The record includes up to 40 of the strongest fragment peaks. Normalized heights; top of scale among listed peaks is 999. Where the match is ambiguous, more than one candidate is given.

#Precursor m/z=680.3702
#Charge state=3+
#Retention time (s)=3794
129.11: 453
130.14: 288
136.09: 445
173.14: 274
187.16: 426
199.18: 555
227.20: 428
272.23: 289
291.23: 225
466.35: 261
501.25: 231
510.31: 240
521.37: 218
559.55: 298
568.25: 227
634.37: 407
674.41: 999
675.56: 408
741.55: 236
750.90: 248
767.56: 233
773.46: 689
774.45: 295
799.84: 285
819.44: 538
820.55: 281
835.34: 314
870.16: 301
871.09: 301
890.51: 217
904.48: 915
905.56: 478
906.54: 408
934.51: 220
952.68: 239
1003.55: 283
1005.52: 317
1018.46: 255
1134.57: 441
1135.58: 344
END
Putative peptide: QKQPEIGPASVMVGNLVSGK
Reliability: fairly confident, 90%
Formula: C88H151N25O28S
Calculated mass: 2038.0881 Da
Precursor error: +0.3 ppm
Explained intensity: 40%
Bond coverage: 5 of 19
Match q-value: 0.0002
Taxon: Mus musculus
Peak assignments: y1-H2O or b2++ (129.11); y3 (291.23); b9-H2O++ (466.35); b11-H2O++ (559.55); b11++ (568.25); y7 (674.41); y7 13C (675.56); y8 (773.46); y8 13C (774.45); y9 (904.48); y9 13C (905.56); y10 (1003.55); b10-H2O (1018.46)

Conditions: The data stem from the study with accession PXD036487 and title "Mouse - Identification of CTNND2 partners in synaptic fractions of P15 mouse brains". Taxonomy: Mus musculus. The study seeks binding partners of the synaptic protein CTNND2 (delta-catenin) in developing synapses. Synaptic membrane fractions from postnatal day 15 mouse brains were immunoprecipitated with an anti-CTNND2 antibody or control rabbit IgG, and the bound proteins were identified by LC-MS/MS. Recorded for this sample: strain: Swiss; material: brain synaptic membrane fraction; time: postnatal day 15. Protein digestion was performed with trypsin. Instrument used: Orbitrap Fusion. Fragmentation used: HCD. Fragments were measured at unit resolution, so match them within 0.5 m/z.